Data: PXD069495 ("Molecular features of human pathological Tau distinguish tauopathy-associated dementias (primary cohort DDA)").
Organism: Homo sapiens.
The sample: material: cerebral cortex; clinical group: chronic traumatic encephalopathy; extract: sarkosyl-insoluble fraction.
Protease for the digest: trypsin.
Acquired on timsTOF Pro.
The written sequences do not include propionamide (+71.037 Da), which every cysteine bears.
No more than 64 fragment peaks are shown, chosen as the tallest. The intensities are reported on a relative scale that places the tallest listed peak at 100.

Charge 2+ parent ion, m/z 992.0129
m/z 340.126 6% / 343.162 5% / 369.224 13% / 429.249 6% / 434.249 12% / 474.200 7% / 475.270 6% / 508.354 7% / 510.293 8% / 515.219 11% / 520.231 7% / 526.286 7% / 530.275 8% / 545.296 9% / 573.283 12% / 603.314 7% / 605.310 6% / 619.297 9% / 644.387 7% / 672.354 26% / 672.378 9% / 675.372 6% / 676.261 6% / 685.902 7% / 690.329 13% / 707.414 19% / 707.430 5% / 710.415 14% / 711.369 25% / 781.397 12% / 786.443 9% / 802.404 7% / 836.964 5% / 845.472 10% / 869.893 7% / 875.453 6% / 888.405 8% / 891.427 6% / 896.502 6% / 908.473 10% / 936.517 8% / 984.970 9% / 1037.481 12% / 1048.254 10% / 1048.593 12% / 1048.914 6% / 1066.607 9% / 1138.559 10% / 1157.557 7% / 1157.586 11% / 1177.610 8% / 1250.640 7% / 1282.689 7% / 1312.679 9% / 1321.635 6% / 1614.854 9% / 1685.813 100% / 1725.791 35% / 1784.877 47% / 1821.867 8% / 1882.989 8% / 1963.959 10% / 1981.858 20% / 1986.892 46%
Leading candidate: VVVPIYCTSFLAVEEDK (probable)
Modified residues: only the fixed ones | Formula: C91H143N19O28S | Theoretical neutral mass: 1982.0071 Da | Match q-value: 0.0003 | Measured neutral mass: 1982.011 Da
What each peak is: b(5) at 508.354, y(4) at 520.231, y(5) at 619.297, y(6) at 690.329, b(7) at 845.472, y(10) at 1138.559, y(14) at 1685.813, y(15) at 1784.877